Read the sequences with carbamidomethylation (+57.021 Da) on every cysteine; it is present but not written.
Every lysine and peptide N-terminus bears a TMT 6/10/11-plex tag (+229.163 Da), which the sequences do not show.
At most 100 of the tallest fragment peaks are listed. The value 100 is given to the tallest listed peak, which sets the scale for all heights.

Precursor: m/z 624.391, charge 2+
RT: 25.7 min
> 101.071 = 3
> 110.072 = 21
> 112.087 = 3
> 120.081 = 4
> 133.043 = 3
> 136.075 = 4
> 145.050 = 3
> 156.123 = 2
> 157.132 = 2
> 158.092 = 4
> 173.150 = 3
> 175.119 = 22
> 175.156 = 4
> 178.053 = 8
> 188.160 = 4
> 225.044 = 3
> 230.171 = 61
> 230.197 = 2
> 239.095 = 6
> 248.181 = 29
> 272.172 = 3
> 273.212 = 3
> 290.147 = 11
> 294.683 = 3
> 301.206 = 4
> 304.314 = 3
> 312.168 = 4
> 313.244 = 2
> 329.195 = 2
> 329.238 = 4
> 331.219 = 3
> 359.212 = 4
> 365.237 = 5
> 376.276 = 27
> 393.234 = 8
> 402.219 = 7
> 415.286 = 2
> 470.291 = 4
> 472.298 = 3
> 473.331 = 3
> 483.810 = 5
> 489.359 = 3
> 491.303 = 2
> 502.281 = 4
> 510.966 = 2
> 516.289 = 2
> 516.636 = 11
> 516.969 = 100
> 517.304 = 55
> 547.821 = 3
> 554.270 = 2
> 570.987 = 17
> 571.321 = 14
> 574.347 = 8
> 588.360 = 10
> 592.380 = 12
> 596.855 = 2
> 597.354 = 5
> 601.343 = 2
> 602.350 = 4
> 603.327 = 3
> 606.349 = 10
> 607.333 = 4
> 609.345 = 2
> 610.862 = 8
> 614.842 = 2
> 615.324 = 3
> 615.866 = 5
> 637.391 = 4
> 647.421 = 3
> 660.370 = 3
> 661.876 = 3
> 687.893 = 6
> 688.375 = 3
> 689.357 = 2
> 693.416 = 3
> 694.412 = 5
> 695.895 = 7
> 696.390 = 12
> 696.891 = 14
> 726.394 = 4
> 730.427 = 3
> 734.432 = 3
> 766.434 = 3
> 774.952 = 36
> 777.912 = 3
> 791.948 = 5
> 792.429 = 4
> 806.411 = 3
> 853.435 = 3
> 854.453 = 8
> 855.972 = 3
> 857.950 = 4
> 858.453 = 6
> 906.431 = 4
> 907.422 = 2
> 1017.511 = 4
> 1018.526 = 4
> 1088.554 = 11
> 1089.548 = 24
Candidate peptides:
  ASNVASIK, probability 90%
Calculated mass: 1246.7651 Da | Intensity explained: 15% | Bond coverage: 5 of 7 | Precursor neutral mass: 1246.767 Da | Order taken from the database: S2-N3, A5-S6
Annotated peaks:
whole tag	230.171
y(1)+	376.276
parent-NH3++	615.866
y(5)-NH3++	365.237
b(1)+	301.206
b(3)+	502.281
a(1)+	273.212
y(4)+	647.421
y(2)+	489.359
b(4)+	601.343

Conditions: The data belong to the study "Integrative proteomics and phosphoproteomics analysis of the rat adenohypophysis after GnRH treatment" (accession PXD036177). Sample organism: Rattus norvegicus. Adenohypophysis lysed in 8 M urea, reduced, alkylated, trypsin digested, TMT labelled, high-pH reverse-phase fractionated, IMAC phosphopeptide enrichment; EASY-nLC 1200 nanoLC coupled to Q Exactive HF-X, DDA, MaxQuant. Proteolysis: trypsin. Fragmentation: HCD.